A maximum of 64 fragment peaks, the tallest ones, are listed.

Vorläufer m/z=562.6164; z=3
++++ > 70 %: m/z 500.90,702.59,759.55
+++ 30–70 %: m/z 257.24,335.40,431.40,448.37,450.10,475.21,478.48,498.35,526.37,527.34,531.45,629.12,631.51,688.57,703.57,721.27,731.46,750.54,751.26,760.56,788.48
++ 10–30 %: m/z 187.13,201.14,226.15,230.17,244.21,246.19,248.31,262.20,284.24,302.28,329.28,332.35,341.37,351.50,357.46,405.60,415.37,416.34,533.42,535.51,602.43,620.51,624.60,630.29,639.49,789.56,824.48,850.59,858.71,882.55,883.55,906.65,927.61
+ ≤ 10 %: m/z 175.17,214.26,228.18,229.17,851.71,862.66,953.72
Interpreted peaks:
631.51	y5
702.59	y6 +A
450.10	y8++ +PV
478.48	y9++ +G
629.12	y11++ +D(cam)E
750.54	y13++ +DK
500.90	y13+++
187.13	b2 +GE
302.28	b3 +D
602.43	b5 +KD(cam)
731.46	b6 +E
788.48	b7 +G
257.24	y2-H2O
284.24	b3-H2O
357.46	y3-NH3 or b6-H2O++
703.57	y6 iso1
789.56	b7 iso1
Peptide matches:
#1 GEDKD(cam)EGPVAEQVKK, very low, 25%
#2 GEDKDE(cam)GPVAEQVKK, very low, 20%
#3 GEDKDEGPVAEQVK(cam)K, very low, 10%
#4 GED(cam)KDEGPVAEQVKK, very low, 5%
The peaks do not settle the modification site.
Neutral mass: 1684.827 Da

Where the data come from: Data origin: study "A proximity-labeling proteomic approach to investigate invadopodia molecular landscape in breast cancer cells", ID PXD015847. The sample derives from Homo sapiens. Sample details: strain: MDA-MB-231; material: cells; extract: avidin pulldown of biotinylated proteins. Protease used: trypsin. Which instrument? LTQ Orbitrap Velos. The fragment scans are low resolution (about ±0.5 m/z).